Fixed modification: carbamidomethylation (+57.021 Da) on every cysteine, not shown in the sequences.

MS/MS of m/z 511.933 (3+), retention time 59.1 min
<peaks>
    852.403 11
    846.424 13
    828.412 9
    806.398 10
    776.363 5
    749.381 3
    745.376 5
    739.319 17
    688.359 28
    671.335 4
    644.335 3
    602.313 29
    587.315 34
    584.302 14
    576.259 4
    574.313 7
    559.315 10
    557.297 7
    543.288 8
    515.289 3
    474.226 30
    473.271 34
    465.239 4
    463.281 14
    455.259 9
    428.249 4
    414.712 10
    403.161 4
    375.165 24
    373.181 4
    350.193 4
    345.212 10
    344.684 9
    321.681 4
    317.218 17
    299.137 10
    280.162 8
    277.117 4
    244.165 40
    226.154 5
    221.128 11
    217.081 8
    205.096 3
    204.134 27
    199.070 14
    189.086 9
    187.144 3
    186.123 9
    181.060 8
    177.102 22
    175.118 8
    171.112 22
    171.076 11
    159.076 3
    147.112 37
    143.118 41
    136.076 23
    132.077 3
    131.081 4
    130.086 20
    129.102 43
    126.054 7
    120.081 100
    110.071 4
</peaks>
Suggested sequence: TRDTLTGTNQELGK
Confidence: 0.99
Modified residues: none
Formula: C62H108N20O25
Intensity explained: 36%
Backbone bonds with an ion: 10 of 13
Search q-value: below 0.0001
Protein match: Vesicle transport v-SNARE N-terminal domain-containing protein (TRIADDRAFT_62044, B3SCN9)
Residues: 163-176
Residues the ladder does not order: T1-D3, Q10-E11
Identified fragments:
  129.102 y1-H2O
  130.086 y1-NH3
  147.112 y1
  186.123 y2-H2O
  204.134 y2
  317.218 y3
  344.684 b6++
  373.181 b3
  414.712 b8-H2O++
  428.249 y4-H2O
  465.239 y9-H2O++
  474.226 b4
  557.297 y5-NH3
  559.315 a5
  574.313 y5
  587.315 b5
  671.335 b6-NH3
  688.359 b6
  745.376 b7
  828.412 b8-H2O
  846.424 b8
Apparently also in the isolation window: ESGFEGATPK, 2+, precursor 511.74. Ions: b2 217.081, y2 244.165, y3 345.212, y5 473.271, y6 602.313, y7 749.381, y8 806.398

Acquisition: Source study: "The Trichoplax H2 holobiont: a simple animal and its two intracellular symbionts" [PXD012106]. Sample organism: Trichoplax sp. H2. Conditions of this sample: material: whole animals. Digestion was done with trypsin. For these measurements the instrument was Q Exactive and fragmentation was done by HCD.